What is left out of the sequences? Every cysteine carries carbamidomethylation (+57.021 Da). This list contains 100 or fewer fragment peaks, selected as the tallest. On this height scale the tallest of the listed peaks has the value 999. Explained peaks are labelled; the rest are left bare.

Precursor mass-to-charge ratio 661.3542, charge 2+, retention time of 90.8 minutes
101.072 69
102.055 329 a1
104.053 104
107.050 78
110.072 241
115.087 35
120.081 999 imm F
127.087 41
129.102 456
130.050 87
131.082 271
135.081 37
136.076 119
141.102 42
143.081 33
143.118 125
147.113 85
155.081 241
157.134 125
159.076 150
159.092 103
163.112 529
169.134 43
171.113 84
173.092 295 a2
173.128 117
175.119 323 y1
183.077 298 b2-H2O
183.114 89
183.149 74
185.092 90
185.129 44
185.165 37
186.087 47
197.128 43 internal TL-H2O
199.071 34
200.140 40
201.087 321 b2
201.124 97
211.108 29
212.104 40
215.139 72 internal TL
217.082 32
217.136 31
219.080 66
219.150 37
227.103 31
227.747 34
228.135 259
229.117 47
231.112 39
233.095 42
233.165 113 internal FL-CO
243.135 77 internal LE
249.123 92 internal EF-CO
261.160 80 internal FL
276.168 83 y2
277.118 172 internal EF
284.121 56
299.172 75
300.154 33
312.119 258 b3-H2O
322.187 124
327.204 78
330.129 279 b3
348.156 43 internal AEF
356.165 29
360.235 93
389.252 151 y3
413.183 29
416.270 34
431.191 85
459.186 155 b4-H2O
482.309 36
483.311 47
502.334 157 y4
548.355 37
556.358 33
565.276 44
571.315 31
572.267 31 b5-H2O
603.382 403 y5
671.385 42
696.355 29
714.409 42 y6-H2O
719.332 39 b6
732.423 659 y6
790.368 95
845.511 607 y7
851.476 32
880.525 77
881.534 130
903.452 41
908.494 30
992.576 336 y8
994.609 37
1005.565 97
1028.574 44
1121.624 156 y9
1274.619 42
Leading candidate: EAEFLETLLTR
Estimated confidence: 99%
PTMs: none | Calculated mass: 1320.6925 Da | Intensity explained: 52% | Protein: Glutaconate CoA-transferase family, subunit A (MXAN_4264, Q1D4I4) | Protein's organism: Myxococcus xanthus | Neutral mass: 1320.694 Da | Order taken from the database: E1-A2

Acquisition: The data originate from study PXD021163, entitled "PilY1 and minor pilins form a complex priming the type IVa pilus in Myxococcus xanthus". Species sampled: Myxococcus xanthus DK 1622. The sample: strain: DK1622 derivative. Proteins were subjected to digestion with trypsin. Instrument used: Q Exactive.